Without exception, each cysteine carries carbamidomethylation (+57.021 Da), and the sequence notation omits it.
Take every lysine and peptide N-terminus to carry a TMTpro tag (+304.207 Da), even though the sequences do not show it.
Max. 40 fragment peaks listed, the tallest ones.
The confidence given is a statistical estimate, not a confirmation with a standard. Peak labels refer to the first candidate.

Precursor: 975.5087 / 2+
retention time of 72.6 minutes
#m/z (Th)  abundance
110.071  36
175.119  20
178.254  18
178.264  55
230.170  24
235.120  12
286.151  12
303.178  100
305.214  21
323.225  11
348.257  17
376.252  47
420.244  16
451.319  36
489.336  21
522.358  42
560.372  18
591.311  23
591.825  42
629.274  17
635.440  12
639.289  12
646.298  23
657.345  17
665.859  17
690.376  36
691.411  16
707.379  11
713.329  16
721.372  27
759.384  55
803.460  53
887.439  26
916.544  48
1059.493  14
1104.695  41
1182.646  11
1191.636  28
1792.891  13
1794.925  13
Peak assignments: {"y2": 303.178, "y6": 759.384, "b1": 376.252, "b9": 1191.636, "y5": 646.298, "b2": 489.336, "intact tag": 305.214, "y1": 175.119, "b3": 560.372, "a1": 348.257, "y5-NH3": 629.274, "b4": 691.411, "y9": 1059.493, "y2-NH3": 286.151}
Match: AIAMSLGQDIPMDQR, probability 0.99
Modified residues: only the fixed ones
Formula: C76[13C]7H141N21[15N]2O26S2
Calculated monoisotopic mass: 1949.0035 Da
Precursor mass error: -0.3 ppm
Intensity explained: 38%
Protein match: E3 ubiquitin-protein ligase HUWE1 (Huwe1, Q7TMY8)
Species: Mus musculus
Observed mass: 1949.003 Da
Residues the ladder does not order: S5-L6, G7-D9, P11-D13

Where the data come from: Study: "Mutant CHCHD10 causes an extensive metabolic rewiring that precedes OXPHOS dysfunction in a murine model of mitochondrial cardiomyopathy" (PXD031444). Species sampled: Mus musculus. The sample: material: heart. Protein digestion was performed with trypsin. Recorded with HCD fragmentation (instrument: Orbitrap Fusion Lumos).